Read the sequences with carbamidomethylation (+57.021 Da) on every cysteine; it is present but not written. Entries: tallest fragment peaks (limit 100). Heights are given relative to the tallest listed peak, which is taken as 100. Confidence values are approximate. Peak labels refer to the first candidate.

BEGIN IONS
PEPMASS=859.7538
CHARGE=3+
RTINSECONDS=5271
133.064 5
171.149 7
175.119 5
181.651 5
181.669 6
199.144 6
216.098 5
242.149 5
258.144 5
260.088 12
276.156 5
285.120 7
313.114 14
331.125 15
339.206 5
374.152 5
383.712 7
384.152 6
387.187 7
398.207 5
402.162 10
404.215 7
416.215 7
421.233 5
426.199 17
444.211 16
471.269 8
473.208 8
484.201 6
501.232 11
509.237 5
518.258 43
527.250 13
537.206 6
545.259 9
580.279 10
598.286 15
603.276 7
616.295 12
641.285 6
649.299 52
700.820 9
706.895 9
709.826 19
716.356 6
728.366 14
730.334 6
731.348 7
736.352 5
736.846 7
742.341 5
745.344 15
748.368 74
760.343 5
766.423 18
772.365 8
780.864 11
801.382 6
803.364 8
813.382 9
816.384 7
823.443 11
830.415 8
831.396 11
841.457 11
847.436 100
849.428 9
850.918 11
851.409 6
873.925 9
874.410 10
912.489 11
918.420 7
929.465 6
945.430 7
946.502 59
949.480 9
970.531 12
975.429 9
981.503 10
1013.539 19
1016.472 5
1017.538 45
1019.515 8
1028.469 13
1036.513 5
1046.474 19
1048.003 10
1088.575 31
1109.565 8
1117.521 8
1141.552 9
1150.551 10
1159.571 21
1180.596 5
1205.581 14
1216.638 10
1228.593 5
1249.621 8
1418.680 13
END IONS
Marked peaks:
m/z 276.156: y2
m/z 404.215: y3
m/z 518.258: y4
m/z 649.299: y5
m/z 748.368: y6
m/z 847.436: y7
m/z 946.502: y8
m/z 1017.538: y9
m/z 1088.575: y10
m/z 1216.638: y12
m/z 1418.680: y14
m/z 830.415: y16++
m/z 331.125: b4
m/z 444.211: b5
m/z 545.259: b6
m/z 616.295: b7
m/z 760.343: b9
m/z 831.396: b10
m/z 918.420: b11
m/z 1046.474: b12
m/z 1159.571: b13
m/z 258.144: y2-H2O
m/z 387.187: y3-NH3
m/z 501.232: y4-NH3
m/z 731.348: y6-NH3
m/z 929.465: y8-NH3
m/z 313.114: b4-H2O
m/z 426.199: b5-H2O
m/z 527.250: b6-H2O
m/z 598.286: b7-H2O
m/z 742.341: b9-H2O
m/z 813.382: b10-H2O
m/z 1028.469: b12-H2O
m/z 1141.552: b13-H2O
m/z 1228.593: b14-H2O
m/z 416.215: a5
m/z 171.149: int. VV-CO
m/z 199.144: int. VV
m/z 216.098: int. SQ
m/z 242.149: int. QI
m/z 260.088: int. SDG
m/z 374.152: int. MNQ
Candidate peptides:
1. GDGTITAGSASQISDGAAAVVVMNQEK (99%)
Modified residues: none
Precursor mass error: +0.3 ppm
Matched intensity: 60%
Bonds covered: 19 of 26
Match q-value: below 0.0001
Protein match: Probable acetyl-CoA acetyltransferase (fadA4, P9WG69)
Protein's organism: Mycobacterium tuberculosis
Likely co-fragmented peptide: VGLSIVNSPGTIDAGYR (2+), giving y1 175.119, y9 949.480, y10 1036.513, y11 1150.551, y12 1249.621

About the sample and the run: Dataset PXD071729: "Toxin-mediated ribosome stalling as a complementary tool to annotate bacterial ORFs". Biological source: Mycobacterium tuberculosis H37Rv. The proteins had been digested by trypsin. Which instrument? Orbitrap Eclipse.